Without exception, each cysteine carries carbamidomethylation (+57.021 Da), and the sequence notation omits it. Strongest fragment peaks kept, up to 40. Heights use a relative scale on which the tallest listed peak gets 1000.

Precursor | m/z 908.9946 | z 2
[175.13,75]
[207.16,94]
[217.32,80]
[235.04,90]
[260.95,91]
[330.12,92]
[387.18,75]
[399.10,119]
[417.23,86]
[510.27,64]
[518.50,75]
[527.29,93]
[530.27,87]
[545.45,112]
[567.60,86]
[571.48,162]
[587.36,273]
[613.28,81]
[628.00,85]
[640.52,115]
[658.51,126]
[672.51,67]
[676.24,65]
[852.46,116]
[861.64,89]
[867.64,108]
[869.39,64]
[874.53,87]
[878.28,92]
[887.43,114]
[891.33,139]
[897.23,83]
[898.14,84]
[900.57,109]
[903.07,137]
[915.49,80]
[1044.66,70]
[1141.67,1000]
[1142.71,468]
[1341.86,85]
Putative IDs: {"SFLGASLPEGADAITLVR": "confident"}
PTMs: none | Source protein: Hydroxyneurosporene methyltransferase CrtF (crtF, A0A2N9AQQ8) | Protein positions: 272-289 | Precursor neutral mass: 1815.975 Da
Matched peaks: 175.13 is y(1), 672.51 is y(6), 915.49 is y(9), 1044.66 is y(10), 1141.67 is y(11), 571.48 is y(11)(2+), 628.00 is y(12)(2+), 1341.86 is y(13), 235.04 is b(2), 676.24 is b(7), 330.12 is b(3)-H2O, 545.45 is b(6)-H2O, 658.51 is b(7)-H2O, 207.16 is a(2), 874.53 is a(9), 1142.71 is y(11)+i

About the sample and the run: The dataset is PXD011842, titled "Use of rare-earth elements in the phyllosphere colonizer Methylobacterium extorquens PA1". Derived from Methylorubrum extorquens PA1. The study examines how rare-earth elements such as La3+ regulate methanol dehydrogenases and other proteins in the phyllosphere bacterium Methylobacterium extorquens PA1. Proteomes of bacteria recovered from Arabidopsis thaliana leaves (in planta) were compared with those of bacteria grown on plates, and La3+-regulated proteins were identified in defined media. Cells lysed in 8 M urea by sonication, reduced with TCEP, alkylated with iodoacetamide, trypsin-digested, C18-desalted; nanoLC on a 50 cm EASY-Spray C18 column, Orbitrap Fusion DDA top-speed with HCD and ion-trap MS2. Experimental condition: strain: PA1; material: bacterial cells; setting: in planta (Arabidopsis thaliana phyllosphere). Peptides were generated by digestion with trypsin. Note that the data were acquired on Orbitrap Fusion with HCD fragmentation. Fragment m/z values are accurate only to about 0.5.